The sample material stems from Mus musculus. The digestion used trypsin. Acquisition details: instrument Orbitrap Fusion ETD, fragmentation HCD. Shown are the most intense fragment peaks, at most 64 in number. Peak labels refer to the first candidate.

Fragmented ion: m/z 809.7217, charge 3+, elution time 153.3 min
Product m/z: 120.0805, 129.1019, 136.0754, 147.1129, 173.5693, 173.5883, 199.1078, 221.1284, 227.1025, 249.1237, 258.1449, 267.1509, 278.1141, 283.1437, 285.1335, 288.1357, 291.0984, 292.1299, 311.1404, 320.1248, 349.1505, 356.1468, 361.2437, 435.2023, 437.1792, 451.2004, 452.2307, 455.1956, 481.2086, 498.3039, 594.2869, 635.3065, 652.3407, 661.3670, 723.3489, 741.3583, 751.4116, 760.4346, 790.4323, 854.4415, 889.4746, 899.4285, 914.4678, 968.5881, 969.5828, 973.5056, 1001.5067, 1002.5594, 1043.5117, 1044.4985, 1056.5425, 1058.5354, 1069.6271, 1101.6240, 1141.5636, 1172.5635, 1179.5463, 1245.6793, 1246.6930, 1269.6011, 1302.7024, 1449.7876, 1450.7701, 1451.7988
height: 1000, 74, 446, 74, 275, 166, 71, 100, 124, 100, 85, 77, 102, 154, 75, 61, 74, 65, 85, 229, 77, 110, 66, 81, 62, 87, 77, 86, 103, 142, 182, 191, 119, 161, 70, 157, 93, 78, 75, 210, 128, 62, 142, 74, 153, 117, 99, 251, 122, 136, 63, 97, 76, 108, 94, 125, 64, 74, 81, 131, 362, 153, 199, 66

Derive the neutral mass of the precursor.
Computed: 2426.143 Da. Method: (m/z − 1.00728) × 3.

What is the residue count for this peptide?
Residues: 22.

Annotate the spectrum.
[(120.0805, "imm F"), (136.0754, "imm Y"), (1302.7024, "y12"), (1002.5594, "y8"), (320.1248, "b3"), (854.4415, "y16-NH3++"), (661.3670, "y5"), (283.1437, "int. FY-CO"), (1449.7876, "y13"), (498.3039, "y4"), (889.4746, "y7"), (1101.6240, "y9"), (278.1141, "int. YGG"), (311.1404, "int. FY"), (1246.6930, "y11 isotope"), (760.4346, "y6"), (349.1505, "int. YGGA"), (129.1019, "y1-H2O"), (147.1129, "y1"), (1245.6793, "y11"), (361.2437, "y3"), (292.1299, "a3")]

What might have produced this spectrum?
GDFYYGGAFFGGSVLEVYHLTK
Conf.: fairly confident
Other contenders: n/a

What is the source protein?
Histo-blood group ABO system transferase (Abo, P38649), residues 240 to 261.

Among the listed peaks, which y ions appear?
y1, y3, y4, y5, y6, y7, y8, y9, y11, y12 and y13.

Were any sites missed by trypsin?
It has none.

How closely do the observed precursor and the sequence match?
theoretical_mz=809.7267; error=-6.2 ppm.